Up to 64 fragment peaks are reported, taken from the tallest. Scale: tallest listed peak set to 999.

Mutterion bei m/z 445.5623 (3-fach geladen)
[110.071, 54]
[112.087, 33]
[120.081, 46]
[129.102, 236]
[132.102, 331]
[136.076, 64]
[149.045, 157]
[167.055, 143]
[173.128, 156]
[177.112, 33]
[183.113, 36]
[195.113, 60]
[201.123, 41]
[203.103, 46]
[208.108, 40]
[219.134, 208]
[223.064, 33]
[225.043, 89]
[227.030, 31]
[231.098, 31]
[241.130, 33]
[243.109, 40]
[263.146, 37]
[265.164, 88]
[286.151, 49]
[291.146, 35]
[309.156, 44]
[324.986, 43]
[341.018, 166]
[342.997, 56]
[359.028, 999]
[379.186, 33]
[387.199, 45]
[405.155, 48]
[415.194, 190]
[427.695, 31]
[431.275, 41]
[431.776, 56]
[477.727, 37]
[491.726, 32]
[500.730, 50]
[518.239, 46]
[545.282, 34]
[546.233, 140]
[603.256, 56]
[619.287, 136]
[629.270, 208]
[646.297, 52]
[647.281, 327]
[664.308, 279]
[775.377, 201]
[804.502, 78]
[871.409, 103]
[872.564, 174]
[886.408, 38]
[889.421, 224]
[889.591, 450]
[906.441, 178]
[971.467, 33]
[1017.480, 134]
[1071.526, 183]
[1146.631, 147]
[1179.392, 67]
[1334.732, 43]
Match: REEMTKNQVSL (secure)
PTMs: none
Formula: C54H95N17O20S
Monoisotopic mass: 1333.6660 Da
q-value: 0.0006
Precursor neutral mass: 1333.665 Da
Order taken from the database: R1-E2
Peak labels: y1 = 132.10; b5 = 647.28; b7 = 889.42; b5-H2O = 629.27; y2 = 219.13; b6 = 775.38; b3 = 415.19; b4 = 546.23; a5 = 619.29; b8 = 1017.48; b7-H2O = 871.41; b8-NH3 2+ = 500.73; b2 = 286.15; a4 = 518.24; a3 = 387.20; y2-H2O = 201.12; R-NH3 immonium = 112.09; b6-H2O 2+ = 379.19

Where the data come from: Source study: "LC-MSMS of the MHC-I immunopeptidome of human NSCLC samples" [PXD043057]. Sample source (organism): Homo sapiens. No protease was added before measurement. The data come from orbitrap.